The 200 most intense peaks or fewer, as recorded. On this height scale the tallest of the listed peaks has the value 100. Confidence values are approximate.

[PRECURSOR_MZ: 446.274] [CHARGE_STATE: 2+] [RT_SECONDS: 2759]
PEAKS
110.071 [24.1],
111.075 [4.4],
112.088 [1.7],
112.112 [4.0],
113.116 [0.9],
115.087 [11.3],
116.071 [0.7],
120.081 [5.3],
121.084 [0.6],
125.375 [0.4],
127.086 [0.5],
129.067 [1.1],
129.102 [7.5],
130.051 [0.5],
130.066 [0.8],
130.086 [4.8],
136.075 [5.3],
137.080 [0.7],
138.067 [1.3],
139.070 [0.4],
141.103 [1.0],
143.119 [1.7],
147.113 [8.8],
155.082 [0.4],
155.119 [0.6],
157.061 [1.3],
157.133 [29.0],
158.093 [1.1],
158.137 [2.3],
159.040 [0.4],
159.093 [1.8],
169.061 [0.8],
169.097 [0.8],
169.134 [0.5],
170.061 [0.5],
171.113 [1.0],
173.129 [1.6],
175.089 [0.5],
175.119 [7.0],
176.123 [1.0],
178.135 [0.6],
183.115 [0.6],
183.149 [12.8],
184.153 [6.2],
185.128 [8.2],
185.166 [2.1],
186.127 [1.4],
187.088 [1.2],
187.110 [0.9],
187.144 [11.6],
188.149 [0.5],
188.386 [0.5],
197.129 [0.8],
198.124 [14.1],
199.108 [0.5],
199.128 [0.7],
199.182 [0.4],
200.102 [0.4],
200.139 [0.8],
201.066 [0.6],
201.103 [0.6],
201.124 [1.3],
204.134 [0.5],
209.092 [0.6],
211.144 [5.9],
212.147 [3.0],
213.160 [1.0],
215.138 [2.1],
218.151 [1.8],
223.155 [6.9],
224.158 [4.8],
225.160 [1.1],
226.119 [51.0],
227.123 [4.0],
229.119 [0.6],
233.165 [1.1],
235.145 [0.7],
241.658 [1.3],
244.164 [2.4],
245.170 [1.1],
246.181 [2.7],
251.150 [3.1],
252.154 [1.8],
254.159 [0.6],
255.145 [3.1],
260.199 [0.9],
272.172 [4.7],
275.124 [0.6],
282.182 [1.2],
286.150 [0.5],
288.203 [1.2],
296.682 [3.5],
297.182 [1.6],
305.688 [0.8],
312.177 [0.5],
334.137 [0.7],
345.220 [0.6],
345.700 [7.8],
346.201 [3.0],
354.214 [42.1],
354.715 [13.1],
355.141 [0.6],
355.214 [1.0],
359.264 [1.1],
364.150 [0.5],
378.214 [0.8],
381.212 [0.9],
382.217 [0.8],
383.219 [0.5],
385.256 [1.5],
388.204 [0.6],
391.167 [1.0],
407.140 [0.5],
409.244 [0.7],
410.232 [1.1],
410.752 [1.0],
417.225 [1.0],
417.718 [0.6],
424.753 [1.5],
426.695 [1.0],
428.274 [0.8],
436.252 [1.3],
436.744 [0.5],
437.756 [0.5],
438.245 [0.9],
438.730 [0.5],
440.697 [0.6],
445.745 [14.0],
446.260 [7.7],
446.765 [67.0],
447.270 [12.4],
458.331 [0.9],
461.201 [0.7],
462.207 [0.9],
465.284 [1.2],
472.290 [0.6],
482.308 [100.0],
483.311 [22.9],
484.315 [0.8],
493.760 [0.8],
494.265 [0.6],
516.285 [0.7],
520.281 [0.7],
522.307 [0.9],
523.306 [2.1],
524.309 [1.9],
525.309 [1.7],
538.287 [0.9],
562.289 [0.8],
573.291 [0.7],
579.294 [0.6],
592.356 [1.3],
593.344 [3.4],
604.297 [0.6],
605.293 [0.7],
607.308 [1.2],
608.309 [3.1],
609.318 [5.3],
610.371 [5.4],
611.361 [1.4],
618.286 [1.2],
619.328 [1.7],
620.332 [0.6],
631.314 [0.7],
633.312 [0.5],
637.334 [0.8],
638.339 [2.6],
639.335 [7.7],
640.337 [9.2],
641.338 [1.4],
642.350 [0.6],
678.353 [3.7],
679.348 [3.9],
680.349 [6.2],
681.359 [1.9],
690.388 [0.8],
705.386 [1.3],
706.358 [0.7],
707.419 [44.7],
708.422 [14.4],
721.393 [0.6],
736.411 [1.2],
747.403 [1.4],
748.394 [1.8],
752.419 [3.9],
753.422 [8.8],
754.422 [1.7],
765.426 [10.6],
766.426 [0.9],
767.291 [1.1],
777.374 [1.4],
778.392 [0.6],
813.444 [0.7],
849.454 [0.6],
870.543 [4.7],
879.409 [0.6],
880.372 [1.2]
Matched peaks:
175.119: y1 +R
272.172: y2 +P
385.256: y3 +L
482.308: y4 +P
241.658: y4²⁺
610.371: y5 +Q
305.688: y5²⁺
707.419: y6 +P
354.214: y6²⁺
410.752: y7²⁺ +L
185.128: b2 +AL
282.182: b3 +P
158.093: y1-NH3
254.159: y2-H2O
255.145: y2-NH3
465.284: y4-NH3
593.344: y5-NH3
690.388: y6-NH3
345.700: y6-NH3²⁺
157.133: a2
437.756: precursor-NH3²⁺
183.149: internal LP-CO
198.124: internal PQ-CO
211.144: internal LP
226.119: internal PQ
436.252: internal LPQP
112.088: imm. R-NH3
158.137: a2 isotope
176.123: y1 isotope
199.128: internal PQ-CO isotope
227.123: internal PQ isotope
346.201: y6-NH3²⁺ isotope
354.715: y6²⁺ isotope
355.214: y6²⁺ 2nd isotope
483.311: y4 isotope
484.315: y4 2nd isotope
708.422: y6 isotope
Ranking:
#1 ALPQPLPR (99%)
PTMs: none
Formula: C41H70N12O10
Intensity explained: 51%
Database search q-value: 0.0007
Taxon: Rattus norvegicus
Residues the ladder does not order: none

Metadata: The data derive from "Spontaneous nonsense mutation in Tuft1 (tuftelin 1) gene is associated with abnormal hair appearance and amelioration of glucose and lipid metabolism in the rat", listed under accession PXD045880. The specimen is from Rattus norvegicus. Sample details: strain: BXH6 recombinant inbred; material: liver; genotype: Tuft1 nonsense mutant. The peptides result from digestion with trypsin. How were the spectra acquired? On Orbitrap Exploris 480, using HCD.